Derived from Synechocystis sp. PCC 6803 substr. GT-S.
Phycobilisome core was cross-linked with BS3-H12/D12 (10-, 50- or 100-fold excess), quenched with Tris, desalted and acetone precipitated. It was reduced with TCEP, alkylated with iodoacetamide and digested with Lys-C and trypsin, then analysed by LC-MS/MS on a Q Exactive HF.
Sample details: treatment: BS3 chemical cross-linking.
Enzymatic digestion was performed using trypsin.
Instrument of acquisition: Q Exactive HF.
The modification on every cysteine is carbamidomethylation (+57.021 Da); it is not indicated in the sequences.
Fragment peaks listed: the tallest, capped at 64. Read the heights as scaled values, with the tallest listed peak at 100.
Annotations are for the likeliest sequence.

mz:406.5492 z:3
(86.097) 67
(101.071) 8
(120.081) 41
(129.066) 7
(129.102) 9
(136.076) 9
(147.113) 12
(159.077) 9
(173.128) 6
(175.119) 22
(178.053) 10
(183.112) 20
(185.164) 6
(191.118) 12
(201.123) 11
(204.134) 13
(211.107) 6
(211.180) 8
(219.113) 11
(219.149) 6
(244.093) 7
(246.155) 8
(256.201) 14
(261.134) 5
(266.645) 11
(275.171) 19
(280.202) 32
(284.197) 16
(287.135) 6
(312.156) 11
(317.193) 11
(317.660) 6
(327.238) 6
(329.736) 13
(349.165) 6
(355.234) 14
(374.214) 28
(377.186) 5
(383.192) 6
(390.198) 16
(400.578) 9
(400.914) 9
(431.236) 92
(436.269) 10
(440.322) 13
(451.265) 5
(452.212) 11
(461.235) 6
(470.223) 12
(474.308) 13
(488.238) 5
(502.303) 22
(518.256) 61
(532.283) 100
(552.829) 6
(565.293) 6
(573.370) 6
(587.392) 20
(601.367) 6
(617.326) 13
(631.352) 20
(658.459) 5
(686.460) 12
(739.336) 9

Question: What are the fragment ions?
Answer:
- 147.113: y1
- 204.134: y2
- 275.171: y3
- 390.198: y4
- 461.235: y5
- 518.256: y6
- 617.326: y7
- 488.238: b5
- 129.102: y1-18
- 211.107: b2-18
- 312.156: b3-18
- 383.192: b4-18
- 470.223: b5-18
- 201.123: a2
- 244.093: int GAD
- 86.097: imm. L/I

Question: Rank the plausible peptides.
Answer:
* EVTASLVGADAGK (confident)

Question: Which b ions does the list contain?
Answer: b5.